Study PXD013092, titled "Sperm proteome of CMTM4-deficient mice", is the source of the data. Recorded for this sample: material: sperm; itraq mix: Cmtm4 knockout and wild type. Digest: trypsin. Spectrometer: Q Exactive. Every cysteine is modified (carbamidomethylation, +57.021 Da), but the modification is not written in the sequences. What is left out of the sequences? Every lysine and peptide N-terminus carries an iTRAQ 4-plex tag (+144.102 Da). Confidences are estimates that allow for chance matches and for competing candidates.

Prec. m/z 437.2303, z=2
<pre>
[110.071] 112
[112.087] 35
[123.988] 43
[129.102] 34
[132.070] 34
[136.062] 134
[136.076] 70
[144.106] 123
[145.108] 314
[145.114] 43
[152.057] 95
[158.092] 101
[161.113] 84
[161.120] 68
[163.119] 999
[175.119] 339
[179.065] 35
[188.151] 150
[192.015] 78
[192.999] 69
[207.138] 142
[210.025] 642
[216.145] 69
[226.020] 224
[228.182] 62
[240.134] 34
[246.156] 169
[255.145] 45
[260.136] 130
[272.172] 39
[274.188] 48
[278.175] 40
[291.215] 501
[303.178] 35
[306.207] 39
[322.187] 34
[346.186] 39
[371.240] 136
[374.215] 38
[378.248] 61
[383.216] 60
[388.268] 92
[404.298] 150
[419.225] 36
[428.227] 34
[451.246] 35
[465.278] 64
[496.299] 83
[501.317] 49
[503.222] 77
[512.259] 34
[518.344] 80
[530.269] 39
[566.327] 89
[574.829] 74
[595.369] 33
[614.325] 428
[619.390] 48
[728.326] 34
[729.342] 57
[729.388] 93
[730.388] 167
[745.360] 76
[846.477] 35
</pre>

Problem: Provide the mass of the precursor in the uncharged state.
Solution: 872.446 Da, obtained as 2 × (m/z − 1.00728).

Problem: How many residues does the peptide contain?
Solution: Peptide length = 7 residues.

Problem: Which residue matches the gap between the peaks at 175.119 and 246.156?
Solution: Measured gap 71.037 versus residue mass 71.037: a match to alanine (A).

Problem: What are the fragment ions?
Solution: 175.119 is y1, 246.156 is y2, 614.325 is y6, 260.136 is b1, 428.227 is b3, 158.092 is y1-NH3, 112.087 is immonium R-NH3, 145.108 is whole tag

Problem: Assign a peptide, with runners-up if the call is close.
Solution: DPAAEAR (good, 85%)

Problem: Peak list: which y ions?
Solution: y1, y2 and y6.

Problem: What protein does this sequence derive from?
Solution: Dolichyl-diphosphooligosaccharide--protein glycosyltransferase subunit 1 (Rpn1, Q91YQ5), residues 467 to 473.